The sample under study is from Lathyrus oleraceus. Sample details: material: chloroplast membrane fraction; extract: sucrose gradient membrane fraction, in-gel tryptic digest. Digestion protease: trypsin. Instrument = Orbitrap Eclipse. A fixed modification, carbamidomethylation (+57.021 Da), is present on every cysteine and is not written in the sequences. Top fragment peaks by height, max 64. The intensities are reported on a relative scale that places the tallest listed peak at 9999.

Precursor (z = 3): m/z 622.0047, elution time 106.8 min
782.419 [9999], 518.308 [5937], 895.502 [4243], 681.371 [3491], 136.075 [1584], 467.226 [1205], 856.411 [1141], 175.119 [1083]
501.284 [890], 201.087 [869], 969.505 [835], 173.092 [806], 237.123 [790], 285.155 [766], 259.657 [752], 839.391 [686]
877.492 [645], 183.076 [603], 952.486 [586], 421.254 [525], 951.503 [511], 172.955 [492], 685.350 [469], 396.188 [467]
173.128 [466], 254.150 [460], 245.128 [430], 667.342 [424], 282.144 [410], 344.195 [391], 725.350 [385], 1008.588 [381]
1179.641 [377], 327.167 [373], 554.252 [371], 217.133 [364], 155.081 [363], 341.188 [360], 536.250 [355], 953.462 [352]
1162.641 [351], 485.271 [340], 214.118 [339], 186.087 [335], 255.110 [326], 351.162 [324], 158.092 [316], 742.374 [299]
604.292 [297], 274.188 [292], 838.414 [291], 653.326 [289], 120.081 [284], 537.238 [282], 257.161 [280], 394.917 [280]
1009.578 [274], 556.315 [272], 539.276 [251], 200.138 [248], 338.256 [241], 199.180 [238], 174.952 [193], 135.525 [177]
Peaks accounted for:
* 175.119 = y1
* 274.188 = y2
* 421.254 = y3
* 518.308 = y4
* 259.657 = y4^2
* 681.371 = y5
* 341.188 = y5^2
* 782.419 = y6
* 895.502 = y7
* 1008.588 = y8
* 1179.641 = y10
* 201.087 = b2
* 685.350 = b7
* 742.374 = b8
* 856.411 = b9
* 969.505 = b10
* 158.092 = y1-NH3
* 257.161 = y2-NH3
* 501.284 = y4-NH3
* 877.492 = y7-H2O
* 183.076 = b2-H2O
* 282.144 = b3-H2O
* 396.188 = b4-H2O
* 467.226 = b5-H2O
* 554.252 = b6-H2O
* 667.342 = b7-H2O
* 725.350 = b8-NH3
* 839.391 = b9-NH3
* 173.092 = a2
* 186.087 = int. NA
* 214.118 = int. VN
* 217.133 = int. PF-CO
* 245.128 = int. PF
* 285.155 = int. AVN
* 344.195 = int. PFV
* 120.081 = immonium F
* 136.075 = immonium Y
Top candidate: EAVNASLGNLLTYPFVR (99%)
Mods: none; Chemical formula: C85H134N22O25; Monoisotopic mass: 1862.9890 Da; Error: +1.7 ppm